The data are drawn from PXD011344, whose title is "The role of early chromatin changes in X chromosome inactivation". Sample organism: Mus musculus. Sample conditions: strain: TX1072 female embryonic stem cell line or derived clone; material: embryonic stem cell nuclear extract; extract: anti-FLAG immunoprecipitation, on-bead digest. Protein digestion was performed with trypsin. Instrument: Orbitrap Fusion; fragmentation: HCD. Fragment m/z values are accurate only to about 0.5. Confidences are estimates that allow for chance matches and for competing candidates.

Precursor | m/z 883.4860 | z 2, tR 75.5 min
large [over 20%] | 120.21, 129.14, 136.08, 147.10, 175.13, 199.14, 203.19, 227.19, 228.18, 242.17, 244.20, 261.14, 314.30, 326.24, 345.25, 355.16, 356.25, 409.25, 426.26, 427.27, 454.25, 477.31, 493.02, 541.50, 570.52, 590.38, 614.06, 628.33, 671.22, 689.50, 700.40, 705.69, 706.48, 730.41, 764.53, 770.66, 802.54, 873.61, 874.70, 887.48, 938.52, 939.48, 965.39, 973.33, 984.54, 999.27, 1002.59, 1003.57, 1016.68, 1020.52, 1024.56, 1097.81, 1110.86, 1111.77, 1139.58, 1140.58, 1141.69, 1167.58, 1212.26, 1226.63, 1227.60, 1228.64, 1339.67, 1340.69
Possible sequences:
1) LIEALSHEAIVLAACGR	near certain
PTMs: none
Molecular formula: C77H132N22O23S
Calculated mass: 1764.9556 Da
Precursor error: +1.0 ppm
Protein: Protein RCC2 (Rcc2, Q8BK67)
Protein positions: 193-209
Protein's organism: Mus musculus
Measured neutral mass: 1764.957 Da
Fragment assignments:
* 175.13 = y(1)
* 477.31 = y(5)
* 590.38 = y(6)
* 689.50 = y(7)
* 802.54 = y(8)
* 873.61 = y(9)
* 1002.59 = y(10)
* 1139.58 = y(11)
* 570.52 = y(11)++
* 1226.63 = y(12)
* 614.06 = y(12)++
* 1339.67 = y(13)
* 770.66 = y(15)++
* 227.19 = b(2)
* 356.25 = b(3)
* 427.27 = b(4)
* 764.53 = b(7)
* 409.25 = b(4)-H2O
* 199.14 = a(2)
* 874.70 = parent-H2O++
* 1003.57 = y(10) isotope
* 1140.58 = y(11) isotope
* 1227.60 = y(12) isotope